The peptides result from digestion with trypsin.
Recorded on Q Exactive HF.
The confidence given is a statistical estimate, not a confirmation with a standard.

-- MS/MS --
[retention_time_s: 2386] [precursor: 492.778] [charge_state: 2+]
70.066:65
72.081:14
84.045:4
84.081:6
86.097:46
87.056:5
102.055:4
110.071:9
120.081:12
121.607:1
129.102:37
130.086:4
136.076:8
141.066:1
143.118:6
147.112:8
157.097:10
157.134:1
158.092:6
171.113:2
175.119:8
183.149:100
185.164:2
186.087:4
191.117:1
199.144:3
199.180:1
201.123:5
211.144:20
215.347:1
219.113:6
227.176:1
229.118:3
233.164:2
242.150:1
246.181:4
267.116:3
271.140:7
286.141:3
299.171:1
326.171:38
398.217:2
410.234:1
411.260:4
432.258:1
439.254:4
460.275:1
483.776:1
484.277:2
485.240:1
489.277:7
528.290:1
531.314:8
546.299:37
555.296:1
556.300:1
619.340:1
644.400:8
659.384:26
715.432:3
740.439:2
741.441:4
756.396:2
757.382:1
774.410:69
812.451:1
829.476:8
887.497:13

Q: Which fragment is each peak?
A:
175.119 → y1 +R
432.258 → y4 +SLG
489.277 → y5 +G
546.299 → y6 +G
659.384 → y7 +L
774.410 → y8 +D
887.497 → y9 +I
211.144 → b2 +PI
326.171 → b3 +D
439.254 → b4 +L
158.092 → y1-NH3
528.290 → y6-H2O
756.396 → y8-H2O
757.382 → y8-NH3
183.149 → a2
411.260 → a4
483.776 → precursor-H2O 2+
143.118 → LG-CO internal
171.113 → LG internal
201.123 → SL internal
229.118 → ID internal
286.141 → DLG internal
70.066 → immonium P
86.097 → immonium L/I

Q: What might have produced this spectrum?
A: {"PIDLGGSLGR": "fairly confident, 90%"}
Likely interfering peptide: GVNALADVVK, 2+, precursor 493.29. Ions: y1 147.112, b2 157.097, y2 246.181, b3 271.140, y4 460.275, y5 531.314, y6 644.400, y7 715.432, y8 829.476